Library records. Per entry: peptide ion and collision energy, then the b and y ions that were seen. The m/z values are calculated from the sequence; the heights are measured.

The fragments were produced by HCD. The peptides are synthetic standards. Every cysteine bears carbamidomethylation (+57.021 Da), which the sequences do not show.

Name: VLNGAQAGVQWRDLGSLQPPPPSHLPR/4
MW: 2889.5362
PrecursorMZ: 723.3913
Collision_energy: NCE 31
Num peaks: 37
175.1190 29 y1
213.1598 208 b2
272.1717 35 y2
327.2027 44 b3
353.7034 30 y6^2
384.2242 24 b4
385.2558 8 y3
402.2298 252 y7^2
450.7561 273 y8^2
455.2613 30 b5
499.2825 999 y9^2
499.2842 999 y14^3
522.3147 11 y4
563.3118 9 y10^2
583.3198 27 b6
609.3467 14 y5
640.8466 7 b12^2
654.3569 21 b7
691.8806 15 y13^2
698.3600 19 b13^2
706.3995 114 y6
711.3784 27 b8
727.3956 11 y19^3
746.4028 9 y20^3
754.9020 12 b14^2
783.4128 12 b15^2
803.4523 228 y7
826.9288 23 b16^2
855.4542 15 y24^3
883.4708 17 b17^2
893.4685 8 y25^3
900.5050 235 y8
947.5001 11 b18^2
997.5578 410 y9
1119.1006 18 y20^2
1125.6163 19 y10
1154.6191 19 y21^2

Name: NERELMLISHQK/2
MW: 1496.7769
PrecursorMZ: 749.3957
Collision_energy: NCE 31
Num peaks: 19
147.1128 120 y1
275.1714 357 y2
400.1939 50 b3
412.2303 334 y3
499.2623 415 y4
500.2682 88 b8^2
529.2365 62 b4
612.3137 291 b10^2
627.8530 106 y10^2
642.3206 54 b5
676.3430 999 b11^2
725.4304 88 y6
773.3610 226 b6
856.4709 73 y7
886.4451 407 b7
999.5292 723 b8
1086.5612 709 b9
1098.5975 44 y9
1223.6201 516 b10

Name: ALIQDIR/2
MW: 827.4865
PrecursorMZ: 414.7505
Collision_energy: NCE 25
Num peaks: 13
175.1190 41 y1
185.1284 401 b2
266.1479 13 y4^2
288.2030 396 y2
298.2125 51 b3
322.6899 333 y5^2
379.2320 43 y6^2
403.2299 197 y3
426.2711 5 b4
531.2885 746 y4
541.2980 9 b5
644.3726 999 y5
757.4567 28 y6

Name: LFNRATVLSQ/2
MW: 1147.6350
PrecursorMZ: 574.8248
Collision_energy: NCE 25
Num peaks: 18
147.0764 593 y1
234.1084 953 y2
261.1598 46 b2
347.1925 184 y3
375.2027 20 b3
401.7321 47 b7^2
446.2609 44 y4
458.2742 55 b8^2
501.7902 62 b9^2
531.3038 42 b4
602.3409 34 b5
703.3886 133 b6
774.4468 65 y7
802.4570 555 b7
888.4897 164 y8
915.5411 999 b8
1002.5731 506 b9
1035.5582 51 y9

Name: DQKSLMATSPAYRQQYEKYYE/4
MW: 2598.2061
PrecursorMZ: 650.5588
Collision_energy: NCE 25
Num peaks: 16
148.0604 171 y1
244.0928 44 b2
438.2182 42 b8^2
546.5913 500 y12^3
572.3038 46 b5
575.6020 103 y13^3
703.3444 75 b6
735.3384 49 y10^2
770.8570 74 y11^2
774.3815 107 b7
819.3834 999 y12^2
862.8994 241 y13^2
875.4291 55 b8
913.4232 131 y14^2
948.9418 86 y15^2
962.4612 43 b9

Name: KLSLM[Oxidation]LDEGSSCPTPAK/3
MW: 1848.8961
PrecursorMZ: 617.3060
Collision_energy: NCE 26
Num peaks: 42
147.1128 111 y1
218.1499 45 y2
242.1863 68 b2
257.1552 128 y5^2
295.1725 123 b5^2
315.2027 616 y3
329.2183 46 b3
337.1705 117 y6^2
351.7146 12 b6^2
380.6866 88 y7^2
409.2280 99 b7^2
416.2504 65 y4
424.2025 34 y8^2
442.3024 126 b4
452.7133 29 y9^2
473.7493 61 b8^2
502.2601 67 b9^2
513.3031 999 y5
517.2346 14 y10^2
545.7761 73 b10^2
574.7480 6 y11^2
589.3378 297 b5
631.2901 12 y12^2
669.3074 9 b12^2
673.3338 306 y6
702.4219 170 b6
704.8078 10 y13^2
760.3658 381 y7
768.3577 14 b14^2
817.4488 246 b7
847.3978 162 y8
852.4026 15 b16^2
861.4078 6 y16^2
904.4193 347 y9
946.4914 116 b8
1003.5129 149 b9
1033.4619 113 y10
1090.5449 77 b10
1148.4888 42 y11
1177.5769 57 b11
1261.5729 8 y12
1337.6075 37 b12

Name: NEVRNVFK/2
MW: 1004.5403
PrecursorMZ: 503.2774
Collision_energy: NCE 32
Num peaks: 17
147.1128 999 y1
244.0928 253 b2
294.1812 493 y2
307.1562 109 b5^2
343.1612 30 b3
356.6905 119 b6^2
381.7347 293 y6^2
393.2496 30 y3
446.2560 127 y7^2
499.2623 78 b4
507.2926 32 y4
613.3052 462 b5
663.3937 151 y5
712.3737 970 b6
762.4621 349 y6
859.4421 669 b7
891.5047 74 y7

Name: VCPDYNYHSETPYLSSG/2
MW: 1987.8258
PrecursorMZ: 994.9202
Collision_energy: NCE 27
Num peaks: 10
250.1034 233 y3
260.1064 999 b2
623.3035 504 y6
732.2985 225 b12^2
813.8301 197 b13^2
865.3707 288 y15^2
870.3721 199 b14^2
1366.5369 545 b11
1626.6530 278 b13
1729.7340 764 y15

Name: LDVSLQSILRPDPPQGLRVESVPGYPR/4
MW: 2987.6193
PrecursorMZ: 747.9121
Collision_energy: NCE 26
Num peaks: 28
175.1190 37 y1
229.1183 534 b2
295.1583 13 y5^2
328.1867 165 b3
415.2187 105 b4
528.3028 57 b5
551.3020 51 y15^3
563.3350 51 b10^2
589.3093 23 y5
621.9952 10 y17^3
656.3614 35 b6
669.3748 13 b12^2
674.0289 129 y18^3
711.7236 141 y19^3
743.3934 81 b7
749.4183 79 y20^3
775.4097 13 y7
777.9230 20 y14^2
778.4290 469 y21^3
821.1152 610 y22^3
826.4493 999 y15^2
858.8099 376 y23^3
887.8206 854 y24^3
906.4922 29 b25^3
915.5096 52 b17^2
920.8434 470 y25^3
932.4892 82 y17^2
959.1857 235 y26^3

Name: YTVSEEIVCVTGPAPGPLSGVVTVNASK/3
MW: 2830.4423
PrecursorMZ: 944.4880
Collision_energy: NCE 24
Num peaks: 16
265.1183 55 b2
419.2249 53 y4
619.3409 73 y6
663.3748 999 y14^2
709.3039 63 b6
718.4094 91 y7
747.4197 99 y16^2
775.9305 89 y17^2
822.3880 53 b7
826.4543 136 y18^2
874.4993 91 y9
921.4564 66 b8
961.5313 96 y10
1325.7423 281 y14
1396.7794 54 y15
1506.7145 65 b14

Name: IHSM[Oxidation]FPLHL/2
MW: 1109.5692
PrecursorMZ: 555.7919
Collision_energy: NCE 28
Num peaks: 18
132.1019 37 y1
251.1503 909 b2
269.1608 513 y2
338.1823 228 b3
365.1731 20 b6^2
382.2449 33 y3
479.2976 233 y4
485.2177 28 b4
490.2446 477 b8^2
499.2498 971 y8^2
626.3661 100 y5
632.2861 135 b5
729.3389 212 b6
773.4014 100 y6
842.4229 433 b7
860.4335 999 y7
979.4818 26 b8
997.4924 43 y8

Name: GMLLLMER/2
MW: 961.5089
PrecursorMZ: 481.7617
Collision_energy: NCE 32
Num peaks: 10
175.1190 193 y1
189.0692 330 b2
274.6467 6 y4^2
302.1533 329 b3
304.1616 69 y2
415.2374 42 b4
435.2020 350 y3
548.2861 999 y4
661.3702 827 y5
774.4542 507 y6

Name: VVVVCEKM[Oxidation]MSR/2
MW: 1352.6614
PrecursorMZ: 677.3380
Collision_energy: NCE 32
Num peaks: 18
175.1190 121 y1
199.1441 999 b2
262.1510 44 y2
298.2125 536 b3
393.1915 51 y3
397.2809 55 b4
479.2012 300 y7^2
528.7354 353 y8^2
540.2269 42 y4
546.7662 137 b9^2
578.2696 479 y9^2
627.8038 166 y10^2
668.3218 213 y5
797.3644 141 y6
957.3951 481 y7
1056.4635 398 y8
1092.5250 138 b9
1155.5319 361 y9